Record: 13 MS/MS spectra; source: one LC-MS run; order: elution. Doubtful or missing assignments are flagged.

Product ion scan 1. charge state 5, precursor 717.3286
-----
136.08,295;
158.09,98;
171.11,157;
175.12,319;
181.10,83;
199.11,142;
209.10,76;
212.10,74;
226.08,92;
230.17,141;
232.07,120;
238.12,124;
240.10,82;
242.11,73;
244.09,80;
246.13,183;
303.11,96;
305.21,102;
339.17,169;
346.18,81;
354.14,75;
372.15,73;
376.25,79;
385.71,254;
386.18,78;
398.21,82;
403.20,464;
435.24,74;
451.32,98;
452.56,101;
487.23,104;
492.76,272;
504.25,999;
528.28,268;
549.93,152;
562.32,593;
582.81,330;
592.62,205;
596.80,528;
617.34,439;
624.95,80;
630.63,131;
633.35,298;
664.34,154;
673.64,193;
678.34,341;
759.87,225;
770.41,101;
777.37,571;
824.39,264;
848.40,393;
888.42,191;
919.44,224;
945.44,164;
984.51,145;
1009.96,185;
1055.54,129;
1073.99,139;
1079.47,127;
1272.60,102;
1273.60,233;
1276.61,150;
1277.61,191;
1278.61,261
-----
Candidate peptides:
#1 [TMTpro]-AADAHVDAHYYEQNEQPTGTC[Carbamidomethyl]AAC[Carbamidomethyl]ITGGNR via the M+1 peak [secure]
Modifications: a TMTpro tag on the N-terminus, carbamidomethylation on C21 and carbamidomethylation on C24
Formula: C142[13C]7H226N44[15N]2O53S2
Order taken from the database: A2-D3, P17-T20, G28-N29
Labelled peaks: 136.08 = Y immonium, 158.09 = y1-NH3, 171.11 = PT-CO internal, 175.12 = y1, 181.10 = PT-H2O internal, 199.11 = PT internal, 209.10 = AH internal, 226.08 = NE-H2O internal, 232.07 = C[Carbamidomethyl]A internal, 244.09 = NE internal, 303.11 = C[Carbamidomethyl]AA internal, 305.21 = cleaved tag, 346.18 = y3, 354.14 = EQN-H2O internal, 372.15 = EQN internal, 376.25 = b1, 385.71 = b5 2+, 386.18 = y4-NH3, 398.21 = b9 3+, 403.20 = y4, 435.24 = b6 2+, 452.56 = b10 3+, 487.23 = y5-NH3, 492.76 = b7 2+, 504.25 = y5, 528.28 = b8 2+, 549.93 = b12 3+, 562.32 = b3, 592.62 = b13 3+, 596.80 = b9 2+, 617.34 = y6, 630.63 = b14 3+, 633.35 = b4, 673.64 = b15 3+, 678.34 = b10 2+, 759.87 = b11 2+, 770.41 = b5, 777.37 = y7, 824.39 = b12 2+, 848.40 = y8, 888.42 = b13 2+, 919.44 = y9, 945.44 = b14 2+, 984.51 = b7, 1009.96 = b15 2+, 1055.54 = b8, 1073.99 = b16 2+, 1079.47 = y10

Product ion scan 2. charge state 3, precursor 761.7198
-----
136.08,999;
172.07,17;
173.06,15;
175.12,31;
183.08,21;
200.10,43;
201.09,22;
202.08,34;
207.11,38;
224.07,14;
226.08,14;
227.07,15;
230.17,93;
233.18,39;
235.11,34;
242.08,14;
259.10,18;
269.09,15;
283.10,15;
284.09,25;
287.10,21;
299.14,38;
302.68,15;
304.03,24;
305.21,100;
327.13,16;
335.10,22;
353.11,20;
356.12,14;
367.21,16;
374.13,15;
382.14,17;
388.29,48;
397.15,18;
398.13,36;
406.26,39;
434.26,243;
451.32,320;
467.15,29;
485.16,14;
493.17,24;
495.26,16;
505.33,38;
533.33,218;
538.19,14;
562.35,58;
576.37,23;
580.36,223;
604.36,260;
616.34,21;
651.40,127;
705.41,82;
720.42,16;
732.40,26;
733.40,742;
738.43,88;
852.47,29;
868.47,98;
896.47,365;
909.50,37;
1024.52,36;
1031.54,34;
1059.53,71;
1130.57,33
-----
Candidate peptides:
#1 [TMTpro]-EVAEYYAQN[Deamidated]GNSAEK[TMTpro] via the M+1 peak [probable]
Modifications: a TMTpro tag on the N-terminus, deamidation on N9 and a TMTpro tag on K15
Formula: C87[13C]14H154N20[15N]4O35
Order taken from the database: none
Labelled peaks: 136.08 = Y immonium, 172.07 = GN internal, 173.06 = N[Deamidated]G internal, 183.08 = AE-H2O internal, 200.10 = AQ internal, 201.09 = AE internal, 202.08 = NS internal, 207.11 = YA-CO internal, 235.11 = YA internal, 259.10 = GNS internal, 287.10 = N[Deamidated]GN internal, 299.14 = YY-CO internal, 305.21 = cleaved tag, 327.13 = YY internal, 374.13 = N[Deamidated]GNS internal, 406.26 = a1, 434.26 = b1, 451.32 = y1, 505.33 = a2, 533.33 = b2, 562.35 = y2-H2O, 576.37 = a3, 580.36 = y2, 604.36 = b3, 651.40 = y3, 705.41 = a4, 720.42 = y4-H2O, 733.40 = b4, 738.43 = y4, 852.47 = y5, 868.47 = a5, 896.47 = b5, 909.50 = y6, 1024.52 = y7, 1031.54 = a6, 1059.53 = b6, 1130.57 = b7

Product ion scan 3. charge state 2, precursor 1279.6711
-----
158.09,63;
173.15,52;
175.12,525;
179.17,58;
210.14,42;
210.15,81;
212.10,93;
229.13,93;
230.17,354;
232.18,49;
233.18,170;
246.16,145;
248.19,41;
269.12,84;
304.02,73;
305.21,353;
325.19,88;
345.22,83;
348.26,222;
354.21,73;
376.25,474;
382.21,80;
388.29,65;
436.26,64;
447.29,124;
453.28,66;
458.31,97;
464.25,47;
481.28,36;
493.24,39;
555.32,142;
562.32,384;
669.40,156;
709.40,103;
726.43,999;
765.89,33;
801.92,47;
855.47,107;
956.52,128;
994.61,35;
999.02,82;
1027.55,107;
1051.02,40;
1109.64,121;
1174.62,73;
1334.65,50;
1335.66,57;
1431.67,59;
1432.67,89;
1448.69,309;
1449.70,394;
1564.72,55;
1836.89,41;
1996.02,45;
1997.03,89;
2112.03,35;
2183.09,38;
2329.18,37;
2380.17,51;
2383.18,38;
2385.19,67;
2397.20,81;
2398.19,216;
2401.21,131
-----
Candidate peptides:
#1 [TMTpro]-AADK[TMTpro]DNC[Carbamidomethyl]FATEGPNLVAR via the M+1 peak [secure]
Modifications: a TMTpro tag on the N-terminus, a TMTpro tag on K4 and carbamidomethylation on C7
Formula: C97[13C]14H179N27[15N]4O35S
Order taken from the database: P13-N14
Labelled peaks: 158.09 = y1-NH3, 175.12 = y1, 212.10 = PN internal, 229.13 = y2-NH3, 246.16 = y2, 269.12 = GPN internal, 305.21 = cleaved tag, 325.19 = PNL internal, 345.22 = y3, 348.26 = a1, 376.25 = b1, 382.21 = GPNL internal, 447.29 = b2, 458.31 = y4, 555.32 = y5-NH3, 562.32 = b3, 669.40 = y6, 709.40 = y7-NH3, 726.43 = y7, 855.47 = y8, 956.52 = y9, 994.61 = b4, 1027.55 = y10, 1109.64 = b5, 1174.62 = y11, 1334.65 = y12, 1335.66 = y12 isotope, 1431.67 = y13-NH3, 1432.67 = y13-NH3 isotope, 1448.69 = y13, 1449.70 = y13 isotope, 1996.02 = y15, 1997.03 = y15 isotope

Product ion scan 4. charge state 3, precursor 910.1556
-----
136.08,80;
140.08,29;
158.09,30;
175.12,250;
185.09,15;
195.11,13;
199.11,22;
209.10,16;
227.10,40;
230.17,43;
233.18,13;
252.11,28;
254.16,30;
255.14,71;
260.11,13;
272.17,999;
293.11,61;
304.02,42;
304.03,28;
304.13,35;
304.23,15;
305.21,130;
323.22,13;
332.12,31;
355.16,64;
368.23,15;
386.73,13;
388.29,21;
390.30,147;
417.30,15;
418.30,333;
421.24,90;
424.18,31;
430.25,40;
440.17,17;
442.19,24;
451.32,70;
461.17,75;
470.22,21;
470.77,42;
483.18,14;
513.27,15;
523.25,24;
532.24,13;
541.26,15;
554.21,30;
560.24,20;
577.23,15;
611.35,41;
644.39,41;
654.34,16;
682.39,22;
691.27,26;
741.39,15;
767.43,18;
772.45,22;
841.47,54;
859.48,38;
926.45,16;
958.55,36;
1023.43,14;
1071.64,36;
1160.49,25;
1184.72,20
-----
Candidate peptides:
#1 [TMTpro]-IPEQSVLLLHAC[Carbamidomethyl]AHNPTGVDPR [probable]
Modifications: a TMTpro tag on the N-terminus and carbamidomethylation on C12
Formula: C113[13C]7H195N33[15N]2O35S
Order taken from the database: P2-E3, L9-N15, P16-D20
Labelled peaks: 158.09 = y1-NH3, 175.12 = y1, 199.11 = PT internal, 209.10 = HA internal, 227.10 = PE internal, 252.11 = HN internal, 254.16 = y2-H2O, 255.14 = y2-NH3, 272.17 = y2, 305.21 = cleaved tag, 355.16 = PEQ internal, 390.30 = a1, 418.30 = b1, 440.17 = HAC[Carbamidomethyl]A internal, 442.19 = PEQS internal, 470.22 = PTGVD internal, 483.18 = C[Carbamidomethyl]AHN internal, 541.26 = PEQSV internal, 644.39 = b3, 654.34 = PEQSVL internal, 741.39 = y7, 772.45 = b4, 841.47 = b5-H2O, 859.48 = b5, 958.55 = b6, 1071.64 = b7, 1184.72 = b8

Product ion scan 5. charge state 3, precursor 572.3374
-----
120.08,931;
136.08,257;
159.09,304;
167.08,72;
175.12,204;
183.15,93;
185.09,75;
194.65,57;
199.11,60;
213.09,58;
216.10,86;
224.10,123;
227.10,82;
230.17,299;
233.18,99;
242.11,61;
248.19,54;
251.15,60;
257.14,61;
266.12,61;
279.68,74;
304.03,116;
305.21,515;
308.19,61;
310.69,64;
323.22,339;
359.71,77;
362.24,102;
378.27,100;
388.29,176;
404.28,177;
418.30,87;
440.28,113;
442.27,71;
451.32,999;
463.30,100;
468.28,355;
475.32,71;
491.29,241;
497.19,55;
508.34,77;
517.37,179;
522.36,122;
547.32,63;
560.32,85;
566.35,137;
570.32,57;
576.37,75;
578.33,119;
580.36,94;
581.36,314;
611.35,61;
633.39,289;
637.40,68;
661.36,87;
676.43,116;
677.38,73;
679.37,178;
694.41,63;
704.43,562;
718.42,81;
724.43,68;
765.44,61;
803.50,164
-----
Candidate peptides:
#1 [TMTpro]-GLTGAVFAQDK[TMTpro] [secure]
Modifications: a TMTpro tag on the N-terminus and a TMTpro tag on K11
Formula: C65[13C]14H129N15[15N]4O22
Specificity: one end was not made by the enzyme
Order taken from the database: none
Labelled peaks: 120.08 = F immonium, 305.21 = cleaved tag, 362.24 = b1, 451.32 = y1, 475.32 = b2, 566.35 = y2, 570.32 = y8 2+, 576.37 = b3, 633.39 = b4, 676.43 = a5, 694.41 = y3, 704.43 = b5, 765.44 = y4, 803.50 = b6

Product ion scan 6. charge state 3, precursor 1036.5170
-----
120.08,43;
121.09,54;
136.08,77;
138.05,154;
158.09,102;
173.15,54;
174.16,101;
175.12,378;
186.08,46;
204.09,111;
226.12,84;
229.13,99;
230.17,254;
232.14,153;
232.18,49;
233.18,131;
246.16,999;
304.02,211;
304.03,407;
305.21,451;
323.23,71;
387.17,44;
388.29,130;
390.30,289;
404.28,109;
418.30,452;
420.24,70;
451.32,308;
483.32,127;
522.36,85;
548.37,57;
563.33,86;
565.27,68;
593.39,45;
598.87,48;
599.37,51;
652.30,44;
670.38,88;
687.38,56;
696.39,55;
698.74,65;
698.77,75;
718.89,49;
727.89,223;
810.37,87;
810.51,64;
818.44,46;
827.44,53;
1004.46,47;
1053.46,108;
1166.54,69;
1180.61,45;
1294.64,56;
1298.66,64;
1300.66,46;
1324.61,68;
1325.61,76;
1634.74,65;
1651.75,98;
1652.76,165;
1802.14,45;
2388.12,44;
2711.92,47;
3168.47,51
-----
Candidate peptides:
#1 [TMTpro]-IK[TMTpro]DC[Carbamidomethyl]VDDPTEGTLNESASFGDAR via the M+2 peak [secure]
Modifications: a TMTpro tag on the N-terminus, a TMTpro tag on K2 and carbamidomethylation on C4
Formula: C118[13C]14H211N31[15N]4O48S
Order taken from the database: K2-D3, V5-D6, P8-E10, G11-T12, N14-E15, S16-A17, F19-D21
Labelled peaks: 120.08 = F immonium, 158.09 = y1-NH3, 175.12 = y1, 229.13 = y2-NH3, 246.16 = y2, 305.21 = cleaved tag, 390.30 = a1, 418.30 = b1, 483.32 = b3 2+, 563.33 = b4 2+, 565.27 = y5, 652.30 = y6, 670.38 = b6 2+, 718.89 = b7-H2O 2+, 727.89 = b7 2+, 810.37 = y8, 1053.46 = y10, 1166.54 = y11, 1324.61 = y13, 1325.61 = y13 isotope, 1634.74 = y16-NH3, 1651.75 = y16, 1652.76 = y16 isotope

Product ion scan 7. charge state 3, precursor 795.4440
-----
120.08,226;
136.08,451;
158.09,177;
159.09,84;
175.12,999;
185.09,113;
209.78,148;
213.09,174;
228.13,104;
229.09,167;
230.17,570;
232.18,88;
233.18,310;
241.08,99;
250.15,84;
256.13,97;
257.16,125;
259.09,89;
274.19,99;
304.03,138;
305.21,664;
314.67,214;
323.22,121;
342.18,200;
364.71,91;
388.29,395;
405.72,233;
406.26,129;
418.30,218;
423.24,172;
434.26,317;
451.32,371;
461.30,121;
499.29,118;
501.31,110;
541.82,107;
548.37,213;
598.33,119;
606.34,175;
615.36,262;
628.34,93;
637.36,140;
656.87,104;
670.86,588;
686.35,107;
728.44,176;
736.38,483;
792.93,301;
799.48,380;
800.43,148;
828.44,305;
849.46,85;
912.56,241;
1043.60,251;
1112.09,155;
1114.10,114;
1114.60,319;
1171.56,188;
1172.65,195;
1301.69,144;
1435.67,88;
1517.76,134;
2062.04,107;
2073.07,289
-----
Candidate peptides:
#1 [TMTpro]-EK[TMTpro]SEEEMLAINNIVR via the M+1 peak [secure]
Modifications: a TMTpro tag on the N-terminus and a TMTpro tag on K2
Formula: C90[13C]14H177N23[15N]4O33S
Order taken from the database: S3-E4, N12-I13
Labelled peaks: 158.09 = y1-NH3, 175.12 = y1, 228.13 = IN internal, 229.09 = NN internal, 241.08 = EE-H2O internal, 257.16 = y2-NH3, 259.09 = EE internal, 274.19 = y2, 305.21 = cleaved tag, 342.18 = INN internal, 406.26 = a1, 434.26 = b1, 501.31 = y4, 541.82 = b4 2+, 598.33 = y5-NH3, 606.34 = b5 2+, 615.36 = y5, 670.86 = b6 2+, 728.44 = y6, 736.38 = b7 2+, 792.93 = b8 2+, 799.48 = y7, 828.44 = b9 2+, 912.56 = y8, 1043.60 = y9, 1172.65 = y10, 1301.69 = y11, 1517.76 = y13

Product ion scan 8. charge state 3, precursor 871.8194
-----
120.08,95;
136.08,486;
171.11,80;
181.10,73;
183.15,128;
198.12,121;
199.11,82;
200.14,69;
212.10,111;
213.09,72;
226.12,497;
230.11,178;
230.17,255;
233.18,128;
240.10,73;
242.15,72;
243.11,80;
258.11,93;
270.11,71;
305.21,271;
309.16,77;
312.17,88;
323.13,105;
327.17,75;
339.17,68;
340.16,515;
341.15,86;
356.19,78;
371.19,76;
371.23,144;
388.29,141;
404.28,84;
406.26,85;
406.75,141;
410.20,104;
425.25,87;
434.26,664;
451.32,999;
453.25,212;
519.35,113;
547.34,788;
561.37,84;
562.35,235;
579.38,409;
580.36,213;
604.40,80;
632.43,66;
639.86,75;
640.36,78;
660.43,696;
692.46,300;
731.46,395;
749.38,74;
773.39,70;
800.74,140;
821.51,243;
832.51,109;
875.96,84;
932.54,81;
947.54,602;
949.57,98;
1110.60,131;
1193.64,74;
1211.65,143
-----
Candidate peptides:
#1 [TMTpro]-EIIATDYTPQNLQELQK[TMTpro] via the M+1 peak [secure]
Modifications: a TMTpro tag on the N-terminus and a TMTpro tag on K17
Formula: C104[13C]14H192N24[15N]4O37
Order taken from the database: P9-L12
Labelled peaks: 136.08 = Y immonium, 171.11 = TP-CO internal, 181.10 = TP-H2O internal, 198.12 = PQ-CO internal, 199.11 = TP internal, 226.12 = PQ internal, 230.11 = QE-CO internal, 240.10 = QE-H2O internal, 242.15 = LQ internal, 243.11 = QN internal, 258.11 = QE internal, 305.21 = cleaved tag, 309.16 = TPQ-H2O internal, 327.17 = TPQ internal, 340.16 = PQN internal, 356.19 = QNL internal, 371.19 = LQE internal, 406.26 = a1, 434.26 = b1, 451.32 = y1, 453.25 = PQNL internal, 519.35 = a2, 547.34 = b2, 561.37 = y2-H2O, 562.35 = y2-NH3, 579.38 = y2, 632.43 = a3, 660.43 = b3, 692.46 = y3, 731.46 = b4, 821.51 = y4, 832.51 = b5, 932.54 = y5-NH3, 947.54 = b6, 949.57 = y5, 1110.60 = b7, 1193.64 = b8-H2O, 1211.65 = b8

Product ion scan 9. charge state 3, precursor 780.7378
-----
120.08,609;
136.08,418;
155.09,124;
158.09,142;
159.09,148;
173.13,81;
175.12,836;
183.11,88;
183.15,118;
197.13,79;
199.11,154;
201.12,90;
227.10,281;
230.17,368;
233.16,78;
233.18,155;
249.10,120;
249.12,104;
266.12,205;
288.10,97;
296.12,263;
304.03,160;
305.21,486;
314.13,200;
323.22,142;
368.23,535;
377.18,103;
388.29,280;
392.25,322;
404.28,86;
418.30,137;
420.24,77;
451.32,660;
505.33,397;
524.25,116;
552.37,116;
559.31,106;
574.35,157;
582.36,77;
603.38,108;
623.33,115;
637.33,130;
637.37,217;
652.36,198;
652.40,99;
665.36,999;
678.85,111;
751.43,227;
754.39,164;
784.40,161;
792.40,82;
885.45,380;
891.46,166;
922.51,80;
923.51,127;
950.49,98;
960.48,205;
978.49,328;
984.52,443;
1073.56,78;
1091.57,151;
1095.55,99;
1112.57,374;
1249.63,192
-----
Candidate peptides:
#1 [TMTpro]-SLC[Carbamidomethyl]PESLHQVTFLFSDR [secure]
Modifications: a TMTpro tag on the N-terminus and carbamidomethylation on C3
Formula: C98[13C]7H163N25[15N]2O31S
Specificity: one end was not made by the enzyme
Order taken from the database: P4-E5, S15-D16
Labelled peaks: 120.08 = F immonium, 158.09 = y1-NH3, 173.13 = SL-CO internal, 175.12 = y1, 183.11 = SL-H2O internal, 199.11 = PE-CO internal, 201.12 = SL internal, 227.10 = PE internal, 249.12 = TF internal, 266.12 = HQ internal, 296.12 = PES-H2O internal, 305.21 = cleaved tag, 314.13 = PES internal, 377.18 = y3, 392.25 = b1, 505.33 = b2, 524.25 = y4, 637.33 = y5, 637.37 = a3, 665.36 = b3, 678.85 = b9 2+, 784.40 = y6, 885.45 = y7, 891.46 = b5, 950.49 = a6, 960.48 = b6-H2O, 978.49 = b6, 984.52 = y8, 1073.56 = b7-H2O, 1091.57 = b7, 1095.55 = y9-NH3, 1112.57 = y9, 1249.63 = y10

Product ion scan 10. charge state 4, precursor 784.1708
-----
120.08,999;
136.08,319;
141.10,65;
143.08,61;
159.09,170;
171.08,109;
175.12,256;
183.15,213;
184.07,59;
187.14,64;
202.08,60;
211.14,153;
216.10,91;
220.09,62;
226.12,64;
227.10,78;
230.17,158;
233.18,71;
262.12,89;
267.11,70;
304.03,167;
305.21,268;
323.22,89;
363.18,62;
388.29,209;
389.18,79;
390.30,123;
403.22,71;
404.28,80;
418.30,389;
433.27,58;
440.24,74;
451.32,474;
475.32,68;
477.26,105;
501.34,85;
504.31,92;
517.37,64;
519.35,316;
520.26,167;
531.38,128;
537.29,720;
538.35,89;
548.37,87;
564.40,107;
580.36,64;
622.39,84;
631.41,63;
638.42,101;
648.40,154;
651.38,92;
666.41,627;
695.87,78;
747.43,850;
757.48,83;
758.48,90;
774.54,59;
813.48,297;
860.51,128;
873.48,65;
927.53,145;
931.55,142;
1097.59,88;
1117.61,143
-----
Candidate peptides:
#1 [TMTpro]-LTFFNSTLNTSGLSTQGEALPIPGAHR [probable]
Modifications: a TMTpro tag on the N-terminus
Formula: C133[13C]7H222N36[15N]2O43
Order taken from the database: S6-Q16, G17-E18, P21-I22, G24-H26
Labelled peaks: 120.08 = F immonium, 175.12 = y1, 183.15 = LP-CO internal, 184.07 = NS-H2O internal, 202.08 = NS internal, 211.14 = LP internal, 216.10 = NT internal, 226.12 = PGA internal, 262.12 = FN internal, 305.21 = cleaved tag, 363.18 = PGAH internal, 390.30 = a1, 418.30 = b1, 440.24 = y4, 501.34 = b2-H2O, 519.35 = b2, 520.26 = y5-NH3, 537.29 = y5, 638.42 = a3, 648.40 = b3-H2O, 666.41 = b3, 747.43 = y7, 813.48 = b4, 860.51 = y8, 927.53 = b5, 931.55 = y9, 1097.59 = b7-H2O, 1117.61 = y11

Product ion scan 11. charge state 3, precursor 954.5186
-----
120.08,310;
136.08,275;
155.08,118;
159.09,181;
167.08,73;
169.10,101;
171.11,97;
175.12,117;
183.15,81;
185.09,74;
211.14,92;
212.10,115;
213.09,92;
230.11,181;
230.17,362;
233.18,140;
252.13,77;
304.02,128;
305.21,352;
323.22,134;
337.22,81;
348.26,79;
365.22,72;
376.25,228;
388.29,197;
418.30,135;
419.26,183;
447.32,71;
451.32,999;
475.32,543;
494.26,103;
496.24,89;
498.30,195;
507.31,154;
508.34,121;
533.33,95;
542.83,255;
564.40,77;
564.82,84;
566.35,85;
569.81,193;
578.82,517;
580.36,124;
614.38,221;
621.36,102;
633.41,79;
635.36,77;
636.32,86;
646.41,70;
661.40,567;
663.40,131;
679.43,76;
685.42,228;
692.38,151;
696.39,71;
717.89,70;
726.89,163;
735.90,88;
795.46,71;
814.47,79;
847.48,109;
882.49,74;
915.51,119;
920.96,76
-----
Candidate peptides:
#1 [TMTpro]-AVWPTM[Oxidation]VDINSLEGLTEAYK[TMTpro] [favoured]
Labelled peaks: 136.08 = Y immonium, 159.09 = W immonium, 305.21 = cleaved tag, 348.26 = a1, 376.25 = b1, 447.32 = a2, 451.32 = y1, 475.32 = b2, 614.38 = y2, 633.41 = a3, 661.40 = b3, 685.42 = y3, 814.47 = y4, 915.51 = y5

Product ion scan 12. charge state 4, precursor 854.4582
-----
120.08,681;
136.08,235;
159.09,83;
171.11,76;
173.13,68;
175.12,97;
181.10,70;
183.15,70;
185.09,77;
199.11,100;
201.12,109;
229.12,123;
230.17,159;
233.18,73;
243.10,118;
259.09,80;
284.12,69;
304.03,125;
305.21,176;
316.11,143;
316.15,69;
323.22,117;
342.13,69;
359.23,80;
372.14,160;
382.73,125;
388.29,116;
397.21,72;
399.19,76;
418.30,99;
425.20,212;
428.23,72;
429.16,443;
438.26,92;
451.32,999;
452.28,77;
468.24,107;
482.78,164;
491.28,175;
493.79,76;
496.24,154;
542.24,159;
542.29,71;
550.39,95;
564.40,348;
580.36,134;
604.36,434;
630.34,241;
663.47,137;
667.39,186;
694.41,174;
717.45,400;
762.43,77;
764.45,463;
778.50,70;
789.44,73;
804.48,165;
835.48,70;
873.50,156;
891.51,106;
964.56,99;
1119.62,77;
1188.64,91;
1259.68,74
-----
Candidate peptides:
#1 [TMTpro]-GELLSSLDSFLDC[Carbamidomethyl]SLVLPPTEAPSEK[TMTpro] via the M+2 peak [probable]
Modifications: a TMTpro tag on the N-terminus, carbamidomethylation on C13 and a TMTpro tag on K26
Formula: C139[13C]14H248N30[15N]4O50S
Order taken from the database: G1-E2, L7-D8, S9-L17, P18-E21
Labelled peaks: 120.08 = F immonium, 171.11 = PT-CO internal, 173.13 = LS-CO internal, 181.10 = PT-H2O internal, 185.09 = PS internal, 199.11 = PT internal, 201.12 = LS internal, 229.12 = LD internal, 305.21 = cleaved tag, 316.15 = SLD internal, 382.73 = y4 2+, 399.19 = PTEA internal, 425.20 = PPTE internal, 451.32 = y1, 491.28 = b2, 496.24 = PPTEA internal, 580.36 = y2, 604.36 = b3, 630.34 = y9 2+, 667.39 = y3, 717.45 = b4, 764.45 = y4, 804.48 = b5, 835.48 = y5, 873.50 = b6-H2O, 891.51 = b6, 1119.62 = b8, 1188.64 = b9-H2O, 1259.68 = y9

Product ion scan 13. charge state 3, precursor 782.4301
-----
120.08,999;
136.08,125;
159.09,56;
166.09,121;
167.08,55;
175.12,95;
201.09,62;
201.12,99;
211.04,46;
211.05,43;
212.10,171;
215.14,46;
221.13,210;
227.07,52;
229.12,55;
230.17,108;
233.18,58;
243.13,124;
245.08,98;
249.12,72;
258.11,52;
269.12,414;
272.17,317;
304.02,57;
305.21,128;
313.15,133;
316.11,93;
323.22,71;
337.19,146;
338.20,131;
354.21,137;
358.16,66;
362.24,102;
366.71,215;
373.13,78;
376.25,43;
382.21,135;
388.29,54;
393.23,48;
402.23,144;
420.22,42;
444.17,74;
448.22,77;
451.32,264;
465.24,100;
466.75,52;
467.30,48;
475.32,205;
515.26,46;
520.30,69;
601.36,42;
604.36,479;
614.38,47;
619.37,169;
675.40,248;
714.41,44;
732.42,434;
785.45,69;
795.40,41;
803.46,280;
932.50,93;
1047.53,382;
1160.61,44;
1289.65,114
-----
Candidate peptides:
#1 [TMTpro]-LADQLELNPDFSRPNRR [uncertain]
Labelled peaks: 120.08 = F immonium, 175.12 = y1, 305.21 = cleaved tag, 393.23 = y6 2+, 604.36 = b3, 714.41 = b4-H2O, 732.42 = b4, 785.45 = y6

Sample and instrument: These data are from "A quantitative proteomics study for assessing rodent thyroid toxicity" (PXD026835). The sample is from Rattus norvegicus. Male Wistar rats were fed the direct thyroid toxicant propylthiouracil or the indirect toxicant phenytoin at two doses for 2 or 4 weeks, or 4 weeks plus 2 weeks recovery, with vehicle-diet controls, to study thyroid toxicity by multi-omics. Liver and thyroid proteomes were measured in TMTpro 16-plex mixes, each combining treatment groups, controls and a pooled reference. The runs here are the two fractions of one liver TMT mix. Sample details: strain: Wistar (RjHan:WI), male; material: liver; fraction: 2. Enzyme: trypsin. For these measurements the instrument was Q Exactive HF and fragmentation was done by HCD.